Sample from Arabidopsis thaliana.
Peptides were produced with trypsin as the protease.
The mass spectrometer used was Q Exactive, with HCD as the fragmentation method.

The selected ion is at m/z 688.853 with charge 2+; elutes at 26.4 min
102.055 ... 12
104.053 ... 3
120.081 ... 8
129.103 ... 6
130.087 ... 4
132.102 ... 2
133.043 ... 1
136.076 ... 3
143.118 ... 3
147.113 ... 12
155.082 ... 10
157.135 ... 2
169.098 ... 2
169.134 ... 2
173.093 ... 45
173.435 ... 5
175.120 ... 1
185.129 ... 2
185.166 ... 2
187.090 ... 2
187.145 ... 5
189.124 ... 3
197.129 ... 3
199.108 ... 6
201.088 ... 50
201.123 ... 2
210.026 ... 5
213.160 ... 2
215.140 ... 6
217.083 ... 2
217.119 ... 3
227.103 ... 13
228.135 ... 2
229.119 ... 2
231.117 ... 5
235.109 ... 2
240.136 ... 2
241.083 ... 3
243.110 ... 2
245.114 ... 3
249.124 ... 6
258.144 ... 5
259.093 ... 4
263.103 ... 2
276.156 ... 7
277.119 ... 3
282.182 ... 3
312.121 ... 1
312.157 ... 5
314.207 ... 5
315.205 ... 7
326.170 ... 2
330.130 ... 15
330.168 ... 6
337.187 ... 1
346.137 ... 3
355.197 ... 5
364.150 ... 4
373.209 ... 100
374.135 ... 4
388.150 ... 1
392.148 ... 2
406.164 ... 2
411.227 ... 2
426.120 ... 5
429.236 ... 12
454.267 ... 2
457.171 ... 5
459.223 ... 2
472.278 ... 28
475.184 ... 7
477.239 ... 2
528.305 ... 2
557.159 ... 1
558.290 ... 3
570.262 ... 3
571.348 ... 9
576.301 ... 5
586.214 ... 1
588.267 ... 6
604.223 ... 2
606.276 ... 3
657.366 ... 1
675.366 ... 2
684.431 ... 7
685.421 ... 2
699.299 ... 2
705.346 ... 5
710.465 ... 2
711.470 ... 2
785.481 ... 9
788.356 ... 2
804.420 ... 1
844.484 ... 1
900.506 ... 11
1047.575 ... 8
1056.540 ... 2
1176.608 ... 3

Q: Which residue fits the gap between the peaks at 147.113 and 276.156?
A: The step is 129.043; glutamate (E) has residue mass 129.043 and matches it.

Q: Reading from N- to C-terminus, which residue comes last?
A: Residue: lysine (K).

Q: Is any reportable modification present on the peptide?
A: The answer is no.

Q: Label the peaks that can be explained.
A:
ion	m/z
y3	373.209
b2	201.088
a2	173.093
y4	472.278
b3	330.130
internal-PE	227.103
y1	147.113
immonium E	102.055
internal-DTLV	429.236
y8	900.506
y5	571.348
y7	785.481
immonium F	120.081
y9	1047.575
y6	684.431
y2	276.156
internal-PE-28	199.108
internal-DTL	330.168
internal-EF-28	249.124
internal-TL	215.140
y1-18	129.103
y2-18	258.144
internal-DTL-18	312.157
internal-TL-28	187.145
internal-TLV	314.207
y3-18	355.197
internal-FDT	364.150
internal-EE	259.093
internal-EFD-18	374.135
y1-17	130.087
y10	1176.608
internal-EF	277.119
internal-VP	197.129
internal-EE-18	241.083
internal-EFD	392.148
internal-FD	263.103
internal-FD-28	235.109
y4-18	454.267
internal-VP-28	169.134
internal-LV	213.160
internal-DT	217.083
internal-FDTL	477.239
internal-VPE	326.170
b7-18	788.356
internal-LV-28	185.166
internal-EEF	406.164
b3-18	312.121
internal-EEF-18	388.150

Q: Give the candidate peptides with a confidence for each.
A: AEEFDTLVVPEK, 99%

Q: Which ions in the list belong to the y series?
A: y1, y2, y3, y4, y5, y6, y7, y8, y9 and y10.